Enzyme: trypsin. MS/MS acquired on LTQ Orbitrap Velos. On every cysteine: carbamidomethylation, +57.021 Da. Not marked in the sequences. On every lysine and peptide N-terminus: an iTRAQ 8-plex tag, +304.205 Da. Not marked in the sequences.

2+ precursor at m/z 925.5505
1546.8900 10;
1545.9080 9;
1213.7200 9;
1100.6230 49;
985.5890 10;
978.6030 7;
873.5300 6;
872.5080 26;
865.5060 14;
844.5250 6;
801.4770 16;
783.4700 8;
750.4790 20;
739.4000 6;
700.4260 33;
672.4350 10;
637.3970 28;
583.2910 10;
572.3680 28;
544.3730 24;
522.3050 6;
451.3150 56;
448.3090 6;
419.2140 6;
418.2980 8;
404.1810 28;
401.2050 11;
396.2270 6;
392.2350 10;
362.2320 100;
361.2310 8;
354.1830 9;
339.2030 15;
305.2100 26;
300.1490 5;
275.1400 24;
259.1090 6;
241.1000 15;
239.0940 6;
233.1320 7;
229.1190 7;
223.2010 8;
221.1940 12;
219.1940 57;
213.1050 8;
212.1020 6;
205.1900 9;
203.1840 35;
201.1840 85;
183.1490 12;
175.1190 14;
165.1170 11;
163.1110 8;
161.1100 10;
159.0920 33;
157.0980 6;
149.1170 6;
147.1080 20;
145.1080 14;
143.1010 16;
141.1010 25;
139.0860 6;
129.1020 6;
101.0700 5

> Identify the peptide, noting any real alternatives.
1) GPLQTALDLWK - 0.99

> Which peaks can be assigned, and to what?
b1 (362.2320), y1 (451.3150), b8 (1100.6230), immonium W (159.0920), b4 (700.4260), y2 (637.3970), b3 (572.3680), intact tag (305.2100), b6 (872.5080), a3 (544.3730), y3 (750.4790), b5 (801.4770), internal-PLQ (339.2030), y4 (865.5060), internal-TALD (401.2050), b7 (985.5890), a4 (672.4350), b9 (1213.7200), b5-H2O (783.4700), y5 (978.6030), internal-LD (229.1190), immonium Q (101.0700)

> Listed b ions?
b1, b3, b4, b5, b6, b7, b8 and b9.